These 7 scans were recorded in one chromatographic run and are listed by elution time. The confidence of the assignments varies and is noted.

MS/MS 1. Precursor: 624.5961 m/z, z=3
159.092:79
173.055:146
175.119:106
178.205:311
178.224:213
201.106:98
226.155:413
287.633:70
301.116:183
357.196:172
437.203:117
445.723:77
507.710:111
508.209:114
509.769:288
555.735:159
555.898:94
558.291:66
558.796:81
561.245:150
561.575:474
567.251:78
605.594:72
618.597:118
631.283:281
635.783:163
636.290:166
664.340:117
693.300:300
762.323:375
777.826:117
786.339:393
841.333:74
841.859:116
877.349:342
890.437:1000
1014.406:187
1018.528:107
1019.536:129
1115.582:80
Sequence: GDQWDKQHDMGHMMR
Chance of being right: 99%
Precursor error: +0.2 ppm
Annotation: imm. W (159.092); b2 (173.055); y1 (175.119); y4^2 (287.633); b3 (301.116); y3 (437.203); y8^2 (507.710); y8^2 isotope (508.209); b9^2 (555.735); y13^3 (567.251); y14^3 (605.594); parent-H2O^3 (618.597); y5 (631.283); y10^2 (635.783); y10^2 isotope (636.290); y11^2 (693.300); y6 (762.323); y12-NH3^2 (777.826); y12^2 (786.339); y13-NH3^2 (841.859); y7 (877.349); y8 (1014.406)

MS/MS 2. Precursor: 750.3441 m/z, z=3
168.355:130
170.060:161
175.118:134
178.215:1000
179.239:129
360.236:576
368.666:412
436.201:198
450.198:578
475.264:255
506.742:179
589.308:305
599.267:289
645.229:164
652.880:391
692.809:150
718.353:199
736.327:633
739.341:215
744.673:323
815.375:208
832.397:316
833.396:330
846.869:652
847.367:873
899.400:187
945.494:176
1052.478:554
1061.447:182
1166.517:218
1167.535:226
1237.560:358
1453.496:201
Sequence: KC(cam)YFHYLANGYNENN(deam)GRK
Chance of being right: 99%
Precursor error: -0.7 ppm
Annotation: y3 (360.236); b5^2 (368.666); b6^2 (450.198); y4 (475.264); b7^2 (506.742); y5 (589.308); b4 (599.267); y6 (718.353); b5 (736.327); parent-NH3^3 (744.673); y7-NH3 (815.375); y7 (832.397); y7 isotope (833.396); b6 (899.400); y9 (1052.478); y10 (1166.517); y11 (1237.560)

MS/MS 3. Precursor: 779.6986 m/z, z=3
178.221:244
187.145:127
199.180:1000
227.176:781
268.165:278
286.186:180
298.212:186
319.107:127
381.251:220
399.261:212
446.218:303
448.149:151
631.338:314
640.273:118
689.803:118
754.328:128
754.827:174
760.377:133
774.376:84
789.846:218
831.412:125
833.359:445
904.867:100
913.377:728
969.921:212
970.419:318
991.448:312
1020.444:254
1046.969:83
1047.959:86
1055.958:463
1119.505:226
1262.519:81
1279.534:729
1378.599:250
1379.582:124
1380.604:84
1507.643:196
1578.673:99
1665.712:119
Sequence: LLATLC(cam)SAEVC(cam)QC(cam)AEGKC(cam)PR(me)
Chance of being right: 85%
Precursor error: -0.2 ppm
Annotation: a2 (199.180); b2 (227.176); y2 (286.186); b3 (298.212); int(C(cam)SA) (319.107); b4-H2O (381.251); b4 (399.261); y3 (446.218); int(C(cam)SAE) (448.149); y5 (631.338); y10^2 (640.273); y11^2 (689.803); y12^2 (754.328); y12^2 isotope (754.827); y6 (760.377); y13^2 (789.846); y7 (831.412); y14^2 (833.359); y15-NH3^2 (904.867); y15^2 (913.377); y16^2 (969.921); y16^2 isotope (970.419); y8 (991.448); y17^2 (1020.444); y18-H2O^2 (1046.969); y18^2 (1055.958); y9 (1119.505); y10-NH3 (1262.519); y10 (1279.534); y11 (1378.599); y12 (1507.643); y13 (1578.673); y14 (1665.712)

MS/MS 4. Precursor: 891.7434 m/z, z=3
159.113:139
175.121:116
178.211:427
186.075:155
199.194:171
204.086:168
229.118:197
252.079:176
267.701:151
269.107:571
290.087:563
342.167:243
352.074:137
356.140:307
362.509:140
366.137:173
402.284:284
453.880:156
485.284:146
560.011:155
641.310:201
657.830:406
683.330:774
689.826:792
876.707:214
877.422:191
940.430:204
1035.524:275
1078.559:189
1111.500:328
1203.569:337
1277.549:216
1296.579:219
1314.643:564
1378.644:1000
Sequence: MHSVN(deam)GYTFGSLPGLSM(ox)C(cam)AEDRVK
Chance of being right: 85%
Precursor error: +1.9 ppm
Annotation: b2 (269.107); b3 (356.140); y3 (402.284); y11^2 (641.310); y12-CH4SO^2 (657.830); y12^2 (689.826); y7 (877.422); y9 (1111.500); b12-H2O (1277.549); y12-CH4SO (1314.643); y12 (1378.644)

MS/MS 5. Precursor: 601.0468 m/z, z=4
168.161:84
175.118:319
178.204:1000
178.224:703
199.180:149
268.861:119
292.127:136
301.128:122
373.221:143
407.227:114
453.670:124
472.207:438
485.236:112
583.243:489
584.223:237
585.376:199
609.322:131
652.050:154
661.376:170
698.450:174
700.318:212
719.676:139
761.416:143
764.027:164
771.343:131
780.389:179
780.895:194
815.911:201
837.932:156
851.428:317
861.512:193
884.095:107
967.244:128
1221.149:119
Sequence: LLQDKFPGIPSPLDAAVEC(cam)HR + a calcium ion in place of two protons (+37.947 Da) (site open)
Chance of being right: 40%
Annotation: y1 (175.118); a2 (199.180); y4-H2O^2 (292.127); y4^2 (301.128); int(KFP) (373.221); y3 (472.207); y4-H2O (583.243); y4-NH3 (584.223); y5 (700.318); b14^2 (780.389); b14^2 isotope (780.895); b15^2 (815.911); b16^2 (851.428)

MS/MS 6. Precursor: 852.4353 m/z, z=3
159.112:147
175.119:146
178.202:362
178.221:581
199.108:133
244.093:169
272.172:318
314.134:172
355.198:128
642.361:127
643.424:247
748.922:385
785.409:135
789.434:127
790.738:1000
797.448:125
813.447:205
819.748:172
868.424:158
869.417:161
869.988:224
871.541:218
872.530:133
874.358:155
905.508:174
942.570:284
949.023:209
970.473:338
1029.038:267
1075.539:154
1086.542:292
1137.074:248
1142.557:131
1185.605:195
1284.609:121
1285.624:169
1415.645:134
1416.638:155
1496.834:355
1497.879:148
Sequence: KYNPIPSVQLMGN(-nh3)GFHFLAGEPR
Chance of being right: 35%
Annotation: y1 (175.119); y2 (272.172); y6 (642.361); y7 (789.434); y16-H2O^2 (869.417); y18^2 (970.473); y20^2 (1075.539); b21^2 (1142.557); y12 (1284.609); y12 isotope (1285.624); y13 (1415.645); y13 isotope (1416.638)

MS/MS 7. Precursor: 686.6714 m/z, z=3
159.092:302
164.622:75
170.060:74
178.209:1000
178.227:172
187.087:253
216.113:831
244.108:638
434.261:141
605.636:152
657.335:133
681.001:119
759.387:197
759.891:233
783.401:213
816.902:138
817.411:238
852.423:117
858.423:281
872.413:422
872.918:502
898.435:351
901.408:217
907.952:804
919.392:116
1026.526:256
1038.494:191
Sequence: GWVT(-h2o)DGFSSLKDYWSTVK
Chance of being right: 80%
Other contenders: GWVTD(-h2o)GFSSLKDYWSTVK (5%)
Localization is not certain.
Annotation (first sequence): imm. W (159.092); a2 (216.113); b2 (244.108); y4 (434.261); y16^3 (605.636); y11^2 (657.335); parent-NH3^3 (681.001); y13^2 (759.387); y13^2 isotope (759.891); y6 (783.401); y14^2 (816.902); y15^2 (858.423); y7 (898.435); y16^2 (907.952); b9 (919.392); y8 (1026.526)

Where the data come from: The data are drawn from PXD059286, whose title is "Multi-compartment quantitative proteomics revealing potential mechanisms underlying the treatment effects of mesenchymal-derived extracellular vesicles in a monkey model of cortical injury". The sample was obtained from Macaca mulatta. Sample conditions: material: depleted plasma; health: cortical injury of primary motor cortex; time: 14 days after injury (before second infusion). Digested with trypsin. Data were collected with HCD fragmentation on Orbitrap Fusion Lumos.